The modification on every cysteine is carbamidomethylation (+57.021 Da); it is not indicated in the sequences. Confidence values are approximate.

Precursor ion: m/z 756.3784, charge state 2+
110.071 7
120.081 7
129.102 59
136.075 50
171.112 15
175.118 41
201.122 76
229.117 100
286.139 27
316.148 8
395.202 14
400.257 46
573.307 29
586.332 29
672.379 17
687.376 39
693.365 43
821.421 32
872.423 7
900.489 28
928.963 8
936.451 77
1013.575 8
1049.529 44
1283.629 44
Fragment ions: 120.081 is immonium F | 136.075 is immonium Y | 171.112 is internal-GI | 175.118 is y1 | 201.122 is a2 | 229.117 is b2 | 316.148 is b3 | 395.202 is y3 | 693.365 is y6 | 821.421 is y7 | 936.451 is y8 | 1049.529 is y9 | 1283.629 is y11
Plausible peptides:
1. VESFLDQGIQGYR [secure]
PTMs: none
Theoretical neutral mass: 1510.7416 Da
Mass error: +0.4 ppm
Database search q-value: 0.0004
Source protein: LPS-assembly protein LptD (lptD, A5VXJ8)
Neutral mass: 1510.742 Da
Residues whose order the peaks leave open: V1-E2, G8-Q10, G11-Y12

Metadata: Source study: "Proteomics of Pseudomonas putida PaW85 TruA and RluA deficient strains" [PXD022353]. The sample was prepared from Pseudomonas putida KT2440. The sample: strain: PaW85 (KT2440 isogenic); material: whole cells; genotype: rluA deletion; medium: M9 glucose + casamino acids; time: mid-log phase. Digestion enzyme: trypsin. The instrument in this experiment was LTQ Orbitrap XL.